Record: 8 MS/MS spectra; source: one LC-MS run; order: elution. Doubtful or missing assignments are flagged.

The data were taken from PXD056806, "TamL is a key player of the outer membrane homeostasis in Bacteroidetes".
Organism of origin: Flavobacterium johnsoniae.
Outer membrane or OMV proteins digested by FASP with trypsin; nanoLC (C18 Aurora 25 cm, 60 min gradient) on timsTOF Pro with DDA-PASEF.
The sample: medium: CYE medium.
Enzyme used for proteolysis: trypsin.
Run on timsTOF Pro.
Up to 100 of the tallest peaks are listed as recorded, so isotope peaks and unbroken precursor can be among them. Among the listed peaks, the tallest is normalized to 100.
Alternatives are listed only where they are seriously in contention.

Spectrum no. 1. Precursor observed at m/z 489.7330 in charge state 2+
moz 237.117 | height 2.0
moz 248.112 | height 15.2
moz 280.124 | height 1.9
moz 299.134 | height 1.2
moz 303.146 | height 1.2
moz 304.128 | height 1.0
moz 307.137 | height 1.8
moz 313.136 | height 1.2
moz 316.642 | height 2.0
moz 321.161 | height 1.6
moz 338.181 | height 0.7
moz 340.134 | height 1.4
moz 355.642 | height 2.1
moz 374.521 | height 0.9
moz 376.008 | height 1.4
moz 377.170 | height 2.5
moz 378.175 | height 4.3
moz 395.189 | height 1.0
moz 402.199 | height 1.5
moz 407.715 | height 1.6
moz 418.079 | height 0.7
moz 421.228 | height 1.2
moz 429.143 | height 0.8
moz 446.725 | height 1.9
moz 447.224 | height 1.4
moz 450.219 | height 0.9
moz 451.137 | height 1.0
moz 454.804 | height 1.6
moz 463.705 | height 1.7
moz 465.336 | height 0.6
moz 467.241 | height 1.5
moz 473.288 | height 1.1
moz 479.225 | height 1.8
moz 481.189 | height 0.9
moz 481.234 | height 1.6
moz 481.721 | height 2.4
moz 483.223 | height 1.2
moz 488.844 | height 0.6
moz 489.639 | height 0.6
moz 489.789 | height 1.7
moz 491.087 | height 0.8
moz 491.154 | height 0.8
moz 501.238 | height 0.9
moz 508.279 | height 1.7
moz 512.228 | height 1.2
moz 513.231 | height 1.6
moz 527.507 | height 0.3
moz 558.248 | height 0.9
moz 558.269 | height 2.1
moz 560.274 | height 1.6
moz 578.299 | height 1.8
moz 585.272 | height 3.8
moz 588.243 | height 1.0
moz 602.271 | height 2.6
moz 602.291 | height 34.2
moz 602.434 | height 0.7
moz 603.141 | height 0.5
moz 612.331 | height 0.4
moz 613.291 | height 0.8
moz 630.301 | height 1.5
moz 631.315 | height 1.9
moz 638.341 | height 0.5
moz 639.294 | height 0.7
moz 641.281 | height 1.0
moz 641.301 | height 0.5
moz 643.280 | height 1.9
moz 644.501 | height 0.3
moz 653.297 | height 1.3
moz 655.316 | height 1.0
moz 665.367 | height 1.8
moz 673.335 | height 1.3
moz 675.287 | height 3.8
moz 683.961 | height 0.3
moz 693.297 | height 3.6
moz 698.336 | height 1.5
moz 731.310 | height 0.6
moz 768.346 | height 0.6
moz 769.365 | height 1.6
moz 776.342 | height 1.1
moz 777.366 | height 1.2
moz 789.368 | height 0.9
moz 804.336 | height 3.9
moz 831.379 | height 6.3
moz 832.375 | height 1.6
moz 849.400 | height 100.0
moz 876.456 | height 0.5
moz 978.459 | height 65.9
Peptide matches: not identified

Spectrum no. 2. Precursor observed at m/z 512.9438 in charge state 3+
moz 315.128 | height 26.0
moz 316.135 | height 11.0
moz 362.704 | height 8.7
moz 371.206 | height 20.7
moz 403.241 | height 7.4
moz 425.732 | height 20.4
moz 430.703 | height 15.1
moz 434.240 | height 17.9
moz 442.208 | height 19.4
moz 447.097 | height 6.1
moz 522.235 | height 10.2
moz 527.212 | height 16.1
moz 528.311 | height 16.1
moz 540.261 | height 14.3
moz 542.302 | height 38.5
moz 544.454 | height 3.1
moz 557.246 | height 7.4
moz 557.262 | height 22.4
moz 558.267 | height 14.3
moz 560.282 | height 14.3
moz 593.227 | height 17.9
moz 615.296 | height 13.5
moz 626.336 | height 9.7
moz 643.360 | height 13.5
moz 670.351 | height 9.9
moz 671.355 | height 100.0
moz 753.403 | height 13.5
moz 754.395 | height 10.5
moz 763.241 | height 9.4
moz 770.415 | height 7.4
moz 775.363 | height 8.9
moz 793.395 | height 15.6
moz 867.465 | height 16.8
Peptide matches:
* GGKEGQLPVEGT(-18.01)INR (confidence 35%)
Fragment matches: 315.128 [int(EGQ)] | 425.732 [y8-NH3^2+] | 434.240 [y8^2+] | 542.302 [y5] | 557.262 [b6] | 558.267 [b6 isotope] | 670.351 [b7] | 671.355 [y6] | 753.403 [y7-NH3] | 770.415 [y7] | 867.465 [y8]

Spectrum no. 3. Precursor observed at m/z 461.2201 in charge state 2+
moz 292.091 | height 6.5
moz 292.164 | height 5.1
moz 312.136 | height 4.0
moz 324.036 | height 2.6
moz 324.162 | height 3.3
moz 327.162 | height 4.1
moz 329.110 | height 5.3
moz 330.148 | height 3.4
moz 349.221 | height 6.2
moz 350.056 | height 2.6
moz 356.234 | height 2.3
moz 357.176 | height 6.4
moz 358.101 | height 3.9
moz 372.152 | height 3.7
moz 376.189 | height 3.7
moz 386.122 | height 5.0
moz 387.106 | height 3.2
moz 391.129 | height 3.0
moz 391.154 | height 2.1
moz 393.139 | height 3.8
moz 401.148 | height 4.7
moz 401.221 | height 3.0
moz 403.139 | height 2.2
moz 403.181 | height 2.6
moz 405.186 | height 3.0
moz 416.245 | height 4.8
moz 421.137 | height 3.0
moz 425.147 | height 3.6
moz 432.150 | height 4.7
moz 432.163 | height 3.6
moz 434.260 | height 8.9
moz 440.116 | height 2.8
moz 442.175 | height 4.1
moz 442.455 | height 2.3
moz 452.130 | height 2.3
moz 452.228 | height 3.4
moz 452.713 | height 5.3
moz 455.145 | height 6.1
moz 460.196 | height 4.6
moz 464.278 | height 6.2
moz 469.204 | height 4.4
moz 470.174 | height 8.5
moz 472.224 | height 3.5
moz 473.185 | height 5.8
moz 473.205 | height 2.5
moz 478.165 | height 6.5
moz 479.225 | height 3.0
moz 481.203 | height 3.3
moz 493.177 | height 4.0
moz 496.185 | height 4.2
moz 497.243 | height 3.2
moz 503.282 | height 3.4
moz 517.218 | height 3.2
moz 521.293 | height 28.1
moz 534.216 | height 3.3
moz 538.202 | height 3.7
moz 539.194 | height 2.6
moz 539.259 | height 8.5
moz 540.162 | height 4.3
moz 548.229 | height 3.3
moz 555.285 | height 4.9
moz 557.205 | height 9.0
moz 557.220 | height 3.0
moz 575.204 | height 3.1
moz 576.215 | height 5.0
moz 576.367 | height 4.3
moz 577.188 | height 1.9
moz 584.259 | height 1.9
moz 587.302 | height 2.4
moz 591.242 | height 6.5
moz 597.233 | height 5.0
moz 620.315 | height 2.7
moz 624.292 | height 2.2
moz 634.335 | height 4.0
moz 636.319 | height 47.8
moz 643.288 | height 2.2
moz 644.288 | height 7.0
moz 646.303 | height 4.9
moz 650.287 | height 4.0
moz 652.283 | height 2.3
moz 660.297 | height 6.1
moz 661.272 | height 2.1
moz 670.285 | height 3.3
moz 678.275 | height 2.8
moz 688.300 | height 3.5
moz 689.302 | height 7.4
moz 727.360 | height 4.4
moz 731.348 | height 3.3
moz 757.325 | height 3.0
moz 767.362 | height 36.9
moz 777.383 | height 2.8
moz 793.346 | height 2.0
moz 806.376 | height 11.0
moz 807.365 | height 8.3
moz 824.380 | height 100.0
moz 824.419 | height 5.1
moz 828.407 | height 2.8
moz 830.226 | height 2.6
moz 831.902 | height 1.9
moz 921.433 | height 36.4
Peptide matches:
* PGMDSSLSK (confidence 99%)
Calculated mass: 920.4273 Da
Backbone bonds with an ion: 6 of 8
Specificity: one end was not made by the enzyme
Fragment matches: 391.129 [int(GMDS)] | 401.148 [b4] | 403.181 [int(DSSL)] | 421.137 [int(MDSS)] | 434.260 [y4] | 470.174 [b5-H2O] | 503.282 [y5-H2O] | 521.293 [y5] | 557.205 [b6-H2O] | 636.319 [y6] | 660.297 [a7] | 670.285 [b7-H2O] | 688.300 [b7] | 757.325 [b8-H2O] | 767.362 [y7] | 806.376 [y8-H2O] | 824.380 [y8] | 921.433 [precursor]

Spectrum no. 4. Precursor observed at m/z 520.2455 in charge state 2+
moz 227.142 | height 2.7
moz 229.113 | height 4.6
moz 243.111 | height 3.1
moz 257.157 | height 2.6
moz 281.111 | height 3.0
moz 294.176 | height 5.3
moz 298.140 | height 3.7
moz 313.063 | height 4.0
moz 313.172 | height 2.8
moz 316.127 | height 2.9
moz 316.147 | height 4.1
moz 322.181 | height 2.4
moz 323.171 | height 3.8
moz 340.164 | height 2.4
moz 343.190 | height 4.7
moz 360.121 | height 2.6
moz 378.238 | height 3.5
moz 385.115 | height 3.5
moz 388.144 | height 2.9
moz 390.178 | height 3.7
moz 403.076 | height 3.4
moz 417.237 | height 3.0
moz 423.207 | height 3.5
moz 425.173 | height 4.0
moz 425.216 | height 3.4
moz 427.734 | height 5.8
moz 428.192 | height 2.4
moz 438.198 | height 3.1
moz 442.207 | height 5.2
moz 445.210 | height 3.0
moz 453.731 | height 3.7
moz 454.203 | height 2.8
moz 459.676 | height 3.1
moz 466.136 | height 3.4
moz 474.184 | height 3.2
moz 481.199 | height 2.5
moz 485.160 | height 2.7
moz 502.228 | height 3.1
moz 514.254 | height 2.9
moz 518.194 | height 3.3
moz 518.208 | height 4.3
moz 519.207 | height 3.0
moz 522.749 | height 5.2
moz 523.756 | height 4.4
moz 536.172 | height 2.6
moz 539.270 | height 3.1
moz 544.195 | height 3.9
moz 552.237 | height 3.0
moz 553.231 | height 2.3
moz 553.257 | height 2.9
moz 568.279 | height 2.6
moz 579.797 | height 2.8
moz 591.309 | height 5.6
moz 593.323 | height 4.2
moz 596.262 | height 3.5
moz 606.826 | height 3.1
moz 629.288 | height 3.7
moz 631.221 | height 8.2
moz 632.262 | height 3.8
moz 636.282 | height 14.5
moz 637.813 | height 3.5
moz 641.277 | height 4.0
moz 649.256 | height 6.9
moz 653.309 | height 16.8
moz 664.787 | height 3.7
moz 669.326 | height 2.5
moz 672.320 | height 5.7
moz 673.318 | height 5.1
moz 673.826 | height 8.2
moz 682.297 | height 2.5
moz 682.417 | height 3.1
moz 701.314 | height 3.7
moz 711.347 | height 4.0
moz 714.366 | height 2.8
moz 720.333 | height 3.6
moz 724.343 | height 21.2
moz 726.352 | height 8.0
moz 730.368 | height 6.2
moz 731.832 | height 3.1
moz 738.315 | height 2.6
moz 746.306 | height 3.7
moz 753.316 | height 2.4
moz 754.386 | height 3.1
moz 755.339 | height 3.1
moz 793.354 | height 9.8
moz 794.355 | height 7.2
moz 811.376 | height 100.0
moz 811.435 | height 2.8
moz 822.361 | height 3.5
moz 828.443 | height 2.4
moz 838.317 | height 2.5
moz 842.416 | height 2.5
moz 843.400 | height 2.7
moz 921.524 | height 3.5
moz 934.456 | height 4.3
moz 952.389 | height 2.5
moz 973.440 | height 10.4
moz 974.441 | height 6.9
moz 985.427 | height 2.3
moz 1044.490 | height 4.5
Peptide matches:
* DLSANNMFK (confidence 99%)
Calculated mass: 1038.4804 Da
Backbone bonds with an ion: 6 of 8
Specificity: one end was not made by the enzyme
Fragment matches: 229.113 [b2] | 294.176 [y2] | 298.140 [b3-H2O] | 316.147 [b3] | 425.216 [y3] | 453.731 [y8-H2O^2+] | 539.270 [y4] | 636.282 [y5-NH3] | 653.309 [y5] | 724.343 [y6] | 746.306 [b7] | 793.354 [y7-H2O] | 794.355 [y7-H2O isotope] | 811.376 [y7]

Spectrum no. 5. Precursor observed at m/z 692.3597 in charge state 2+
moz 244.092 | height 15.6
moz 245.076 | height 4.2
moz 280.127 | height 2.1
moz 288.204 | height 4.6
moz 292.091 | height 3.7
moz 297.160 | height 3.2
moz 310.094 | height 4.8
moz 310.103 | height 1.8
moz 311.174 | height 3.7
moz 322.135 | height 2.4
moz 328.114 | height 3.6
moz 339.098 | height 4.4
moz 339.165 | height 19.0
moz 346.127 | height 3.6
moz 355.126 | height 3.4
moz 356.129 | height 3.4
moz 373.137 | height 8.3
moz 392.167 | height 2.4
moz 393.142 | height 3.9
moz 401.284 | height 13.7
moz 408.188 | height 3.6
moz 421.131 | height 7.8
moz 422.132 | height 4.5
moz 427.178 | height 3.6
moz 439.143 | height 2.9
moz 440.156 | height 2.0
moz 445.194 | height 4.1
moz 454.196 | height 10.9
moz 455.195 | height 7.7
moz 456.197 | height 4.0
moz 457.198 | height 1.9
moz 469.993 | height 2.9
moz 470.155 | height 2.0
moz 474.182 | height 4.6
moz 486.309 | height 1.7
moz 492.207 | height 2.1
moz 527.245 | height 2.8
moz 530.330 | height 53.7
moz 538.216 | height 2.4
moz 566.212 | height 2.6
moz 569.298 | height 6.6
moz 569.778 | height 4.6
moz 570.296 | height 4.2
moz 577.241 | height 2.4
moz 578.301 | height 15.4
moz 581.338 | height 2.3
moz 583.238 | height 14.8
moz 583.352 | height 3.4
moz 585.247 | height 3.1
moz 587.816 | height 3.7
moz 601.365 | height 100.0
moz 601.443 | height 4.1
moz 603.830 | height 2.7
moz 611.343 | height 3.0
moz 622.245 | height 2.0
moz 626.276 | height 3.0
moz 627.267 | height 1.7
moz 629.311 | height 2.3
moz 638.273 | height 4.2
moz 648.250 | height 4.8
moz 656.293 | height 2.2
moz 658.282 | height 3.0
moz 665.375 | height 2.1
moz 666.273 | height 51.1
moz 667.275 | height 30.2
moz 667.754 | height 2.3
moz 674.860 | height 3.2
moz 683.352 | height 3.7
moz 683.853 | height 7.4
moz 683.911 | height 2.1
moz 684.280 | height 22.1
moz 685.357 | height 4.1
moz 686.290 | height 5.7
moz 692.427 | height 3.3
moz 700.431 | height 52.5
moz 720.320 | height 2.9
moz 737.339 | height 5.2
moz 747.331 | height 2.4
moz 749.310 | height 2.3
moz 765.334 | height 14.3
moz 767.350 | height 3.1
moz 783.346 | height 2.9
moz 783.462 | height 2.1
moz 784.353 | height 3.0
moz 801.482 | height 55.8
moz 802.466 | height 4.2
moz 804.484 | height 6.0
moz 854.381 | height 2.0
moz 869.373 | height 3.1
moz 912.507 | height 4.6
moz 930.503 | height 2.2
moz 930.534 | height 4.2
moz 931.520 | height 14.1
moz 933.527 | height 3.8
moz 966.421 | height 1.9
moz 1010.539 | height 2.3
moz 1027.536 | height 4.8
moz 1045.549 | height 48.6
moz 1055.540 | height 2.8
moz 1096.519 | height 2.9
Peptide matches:
* (-18.01)-EVQDETVAEIIR (confidence 75%)
Fragment matches: 244.092 [int(QD)] | 245.076 [int(DE)] | 288.204 [y2] | 311.174 [a3] | 322.135 [b3-NH3] | 339.165 [b3] | 355.126 [int(QDE-H2O)] | 373.137 [int(QDE)] | 401.284 [y3] | 445.194 [int(DETV)] | 454.196 [b4] | 474.182 [int(QDET)] | 530.330 [y4] | 566.212 [b5-NH3] | 578.301 [y10-H2O^2+] | 583.238 [b5] | 583.352 [y5-H2O] | 601.365 [y5] | 666.273 [b6-H2O] | 667.275 [b6-H2O isotope] | 683.352 [precursor-H2O^2+] | 683.853 [precursor-NH3^2+] | 684.280 [b6] | 700.431 [y6] | 765.334 [b7-H2O] | 783.346 [b7] | 783.462 [y7-H2O] | 801.482 [y7] | 854.381 [b8] | 912.507 [y8-H2O] | 930.534 [y8] | 966.421 [b9-NH3] | 1027.536 [y9-H2O] | 1045.549 [y9] | 1096.519 [b10]

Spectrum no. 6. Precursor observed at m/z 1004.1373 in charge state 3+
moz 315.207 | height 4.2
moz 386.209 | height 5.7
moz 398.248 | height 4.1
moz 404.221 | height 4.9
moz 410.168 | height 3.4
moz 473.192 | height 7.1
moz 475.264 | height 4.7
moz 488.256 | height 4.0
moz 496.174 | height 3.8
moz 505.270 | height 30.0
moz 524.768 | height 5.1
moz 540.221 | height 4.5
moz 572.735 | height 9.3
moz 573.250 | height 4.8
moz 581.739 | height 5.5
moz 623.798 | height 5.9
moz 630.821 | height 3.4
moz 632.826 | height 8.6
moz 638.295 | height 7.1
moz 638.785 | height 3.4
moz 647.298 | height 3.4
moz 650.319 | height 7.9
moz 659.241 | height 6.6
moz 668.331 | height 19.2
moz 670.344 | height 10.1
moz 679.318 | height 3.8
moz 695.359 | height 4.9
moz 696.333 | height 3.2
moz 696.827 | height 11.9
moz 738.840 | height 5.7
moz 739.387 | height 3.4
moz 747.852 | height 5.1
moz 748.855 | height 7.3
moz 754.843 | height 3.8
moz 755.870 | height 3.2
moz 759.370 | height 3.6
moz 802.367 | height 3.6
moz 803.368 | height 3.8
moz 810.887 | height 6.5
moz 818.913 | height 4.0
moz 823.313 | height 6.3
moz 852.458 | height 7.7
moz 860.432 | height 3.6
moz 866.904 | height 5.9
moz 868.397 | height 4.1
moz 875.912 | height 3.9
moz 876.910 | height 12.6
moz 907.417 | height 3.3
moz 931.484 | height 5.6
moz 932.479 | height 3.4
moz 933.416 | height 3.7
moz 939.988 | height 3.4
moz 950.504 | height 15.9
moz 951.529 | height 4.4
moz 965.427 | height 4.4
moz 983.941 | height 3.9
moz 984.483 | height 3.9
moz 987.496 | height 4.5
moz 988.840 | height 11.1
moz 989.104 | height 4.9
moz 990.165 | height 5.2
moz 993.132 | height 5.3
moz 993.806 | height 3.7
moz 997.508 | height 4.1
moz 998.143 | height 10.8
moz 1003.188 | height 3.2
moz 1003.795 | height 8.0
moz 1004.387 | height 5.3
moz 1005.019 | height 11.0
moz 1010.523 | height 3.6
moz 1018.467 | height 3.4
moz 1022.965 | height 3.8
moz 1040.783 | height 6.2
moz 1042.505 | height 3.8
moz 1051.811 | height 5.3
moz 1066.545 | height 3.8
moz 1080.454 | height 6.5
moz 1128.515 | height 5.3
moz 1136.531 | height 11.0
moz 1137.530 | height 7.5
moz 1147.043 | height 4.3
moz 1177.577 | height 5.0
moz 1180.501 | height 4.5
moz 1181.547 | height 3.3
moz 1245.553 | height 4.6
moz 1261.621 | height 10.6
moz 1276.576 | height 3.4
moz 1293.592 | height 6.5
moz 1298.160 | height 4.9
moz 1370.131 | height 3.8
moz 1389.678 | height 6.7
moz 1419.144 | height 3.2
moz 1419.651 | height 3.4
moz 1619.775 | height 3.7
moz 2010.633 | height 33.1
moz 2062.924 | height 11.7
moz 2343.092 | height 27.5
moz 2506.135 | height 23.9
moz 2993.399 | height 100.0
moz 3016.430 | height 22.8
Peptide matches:
* DAN(-17.03)GHYYGISTIVTQENTNPLAYTQTR (confidence 10%)
* DANGHYYGISTIVTQEN(-17.03)TNPLAYTQTR (confidence 10%)
* DANGHYYGISTIVTQENTN(-17.03)PLAYTQTR (confidence 10%)
Positional isomers that this scan does not fully resolve.
Fragment matches (first sequence): 386.209 [y3-H2O] | 404.221 [y3] | 475.264 [y8^2+] | 488.256 [y4-NH3] | 505.270 [y4] | 572.735 [b11-H2O^2+] | 581.739 [b11^2+] | 630.821 [y11-H2O^2+] | 638.295 [b12^2+] | 650.319 [y5-H2O] | 668.331 [y5] | 679.318 [b13-NH3^2+] | 739.387 [y6] | 759.370 [y13-H2O^2+] | 802.367 [b15^2+] | 818.913 [y14^2+] | 852.458 [y7] | 866.904 [b16^2+] | 931.484 [y8-H2O] | 932.479 [y8-H2O isotope] | 965.427 [b18-H2O^2+] | 998.143 [precursor-H2O^3+] | 1010.523 [y18-NH3^2+] | 1022.965 [b19-NH3^2+] | 1066.545 [y19-H2O^2+] | 1136.531 [b21^2+] | 1261.621 [y11-NH3] | 1389.678 [y12-H2O] | 1619.775 [y14-NH3] | 2343.092 [b22] | 2506.135 [b23]

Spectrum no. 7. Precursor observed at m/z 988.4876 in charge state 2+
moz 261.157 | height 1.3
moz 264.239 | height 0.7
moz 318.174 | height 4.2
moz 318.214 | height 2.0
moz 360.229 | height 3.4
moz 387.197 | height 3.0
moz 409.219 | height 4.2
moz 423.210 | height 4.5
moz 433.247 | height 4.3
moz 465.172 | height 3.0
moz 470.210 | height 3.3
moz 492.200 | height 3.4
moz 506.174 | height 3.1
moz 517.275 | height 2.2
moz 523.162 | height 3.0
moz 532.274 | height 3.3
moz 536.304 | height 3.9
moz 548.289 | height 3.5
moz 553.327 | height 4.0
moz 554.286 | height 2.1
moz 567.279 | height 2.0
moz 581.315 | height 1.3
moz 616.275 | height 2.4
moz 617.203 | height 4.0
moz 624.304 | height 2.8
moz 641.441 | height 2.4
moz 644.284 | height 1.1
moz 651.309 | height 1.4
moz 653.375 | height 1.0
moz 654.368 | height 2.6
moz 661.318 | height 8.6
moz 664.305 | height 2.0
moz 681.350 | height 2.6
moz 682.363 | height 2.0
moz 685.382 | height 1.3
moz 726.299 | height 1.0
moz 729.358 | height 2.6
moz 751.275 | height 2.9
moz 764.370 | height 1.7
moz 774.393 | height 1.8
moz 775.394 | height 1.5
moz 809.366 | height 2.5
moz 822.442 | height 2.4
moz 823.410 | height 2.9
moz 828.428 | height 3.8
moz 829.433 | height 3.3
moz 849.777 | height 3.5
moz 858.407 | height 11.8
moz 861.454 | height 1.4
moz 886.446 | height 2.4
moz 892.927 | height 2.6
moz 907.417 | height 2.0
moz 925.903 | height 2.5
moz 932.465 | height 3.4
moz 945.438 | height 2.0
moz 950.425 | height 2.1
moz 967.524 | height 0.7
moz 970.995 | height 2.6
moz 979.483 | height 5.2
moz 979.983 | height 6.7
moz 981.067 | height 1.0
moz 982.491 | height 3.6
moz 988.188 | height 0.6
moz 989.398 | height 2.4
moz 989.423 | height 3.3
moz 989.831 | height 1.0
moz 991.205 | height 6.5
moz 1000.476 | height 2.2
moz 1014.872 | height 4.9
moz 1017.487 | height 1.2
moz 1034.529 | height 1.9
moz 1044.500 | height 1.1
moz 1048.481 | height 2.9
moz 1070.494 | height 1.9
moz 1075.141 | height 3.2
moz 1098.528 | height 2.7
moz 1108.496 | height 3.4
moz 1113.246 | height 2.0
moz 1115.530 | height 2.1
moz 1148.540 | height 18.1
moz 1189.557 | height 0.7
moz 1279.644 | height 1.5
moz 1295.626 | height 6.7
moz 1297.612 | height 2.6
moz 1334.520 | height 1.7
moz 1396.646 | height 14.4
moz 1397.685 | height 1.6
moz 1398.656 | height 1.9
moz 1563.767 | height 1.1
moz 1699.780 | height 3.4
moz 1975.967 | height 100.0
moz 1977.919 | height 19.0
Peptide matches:
* LFVGYTFTDASIDNN(+0.98)GIK (confidence 85%)
* LFVGYTFTDASIDN(+0.98)NGIK (confidence 10%)
Positional isomers that this scan does not fully resolve.
Calculated mass: 1974.9575 Da
Backbone bonds with an ion: 9 of 17
Fragment matches (first sequence): 261.157 [b2] | 360.229 [b3] | 644.284 [y6-NH3] | 661.318 [y6] | 681.350 [b6] | 774.393 [y7] | 775.394 [y7 isotope] | 828.428 [b7] | 829.433 [b7 isotope] | 858.407 [y16^2+] | 932.465 [y9] | 979.483 [precursor-H2O^2+] | 979.983 [precursor-H2O^2+ isotope] | 1044.500 [b9] | 1115.530 [b10] | 1148.540 [y11] | 1295.626 [y12] | 1396.646 [y13] | 1699.780 [b16-NH3] | 1975.967 [precursor]

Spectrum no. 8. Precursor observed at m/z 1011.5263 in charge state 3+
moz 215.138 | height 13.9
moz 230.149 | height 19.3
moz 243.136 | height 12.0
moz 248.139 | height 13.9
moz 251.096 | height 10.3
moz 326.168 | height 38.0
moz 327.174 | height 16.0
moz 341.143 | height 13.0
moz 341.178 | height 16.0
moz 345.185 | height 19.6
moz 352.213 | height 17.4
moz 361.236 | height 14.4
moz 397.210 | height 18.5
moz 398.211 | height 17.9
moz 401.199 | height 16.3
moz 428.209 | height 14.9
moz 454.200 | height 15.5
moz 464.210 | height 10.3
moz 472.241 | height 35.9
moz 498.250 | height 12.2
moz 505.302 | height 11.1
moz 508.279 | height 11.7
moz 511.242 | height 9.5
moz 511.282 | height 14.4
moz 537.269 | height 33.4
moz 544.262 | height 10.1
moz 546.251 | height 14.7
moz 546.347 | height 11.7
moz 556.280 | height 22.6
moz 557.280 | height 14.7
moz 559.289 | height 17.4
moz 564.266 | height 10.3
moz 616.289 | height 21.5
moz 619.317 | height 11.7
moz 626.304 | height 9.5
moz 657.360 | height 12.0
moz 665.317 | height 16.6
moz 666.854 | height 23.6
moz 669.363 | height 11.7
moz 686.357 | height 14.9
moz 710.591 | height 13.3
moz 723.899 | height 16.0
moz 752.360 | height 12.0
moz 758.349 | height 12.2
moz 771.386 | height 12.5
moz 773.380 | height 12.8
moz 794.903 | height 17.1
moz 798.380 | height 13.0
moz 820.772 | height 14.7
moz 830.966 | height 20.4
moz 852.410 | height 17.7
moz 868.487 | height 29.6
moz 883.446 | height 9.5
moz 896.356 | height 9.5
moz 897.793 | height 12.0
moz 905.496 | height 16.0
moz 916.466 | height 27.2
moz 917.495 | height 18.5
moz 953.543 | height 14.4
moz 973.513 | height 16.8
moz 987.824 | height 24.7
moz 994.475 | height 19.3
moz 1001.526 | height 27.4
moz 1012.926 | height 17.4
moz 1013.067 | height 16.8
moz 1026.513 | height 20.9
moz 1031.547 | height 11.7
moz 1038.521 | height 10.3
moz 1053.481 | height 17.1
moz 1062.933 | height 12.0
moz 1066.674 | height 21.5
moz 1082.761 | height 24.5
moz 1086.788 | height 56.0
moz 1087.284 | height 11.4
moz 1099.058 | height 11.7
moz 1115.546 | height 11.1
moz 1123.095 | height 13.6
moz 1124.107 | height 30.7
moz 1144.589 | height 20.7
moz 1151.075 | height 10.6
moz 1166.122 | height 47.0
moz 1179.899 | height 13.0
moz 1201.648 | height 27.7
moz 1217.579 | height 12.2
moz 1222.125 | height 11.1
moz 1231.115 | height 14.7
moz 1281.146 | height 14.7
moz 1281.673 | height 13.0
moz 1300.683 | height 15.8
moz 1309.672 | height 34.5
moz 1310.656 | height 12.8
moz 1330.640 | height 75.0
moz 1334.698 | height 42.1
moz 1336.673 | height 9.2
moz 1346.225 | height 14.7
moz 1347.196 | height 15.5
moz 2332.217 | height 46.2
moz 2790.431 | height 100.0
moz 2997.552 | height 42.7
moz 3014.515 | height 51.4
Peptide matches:
* ELTAGTQSIEGLGDITIMGLYTVYETKK picked at isotope +1 (confidence 85%)
Calculated mass: 3030.5471 Da
Backbone bonds with an ion: 10 of 27
Fragment matches: 215.138 [a2] | 243.136 [b2] | 326.168 [b3-H2O] | 327.174 [b3-H2O isotope] | 397.210 [b4-H2O] | 472.241 [b5] | 505.302 [y4] | 666.854 [y11^2+] | 868.487 [y7] | 883.446 [b9-H2O] | 916.466 [y16^2+] | 1001.526 [y18^2+] | 1031.547 [y8] | 1166.122 [y21^2+] | 1201.648 [y10] | 1300.683 [y24-NH3^2+]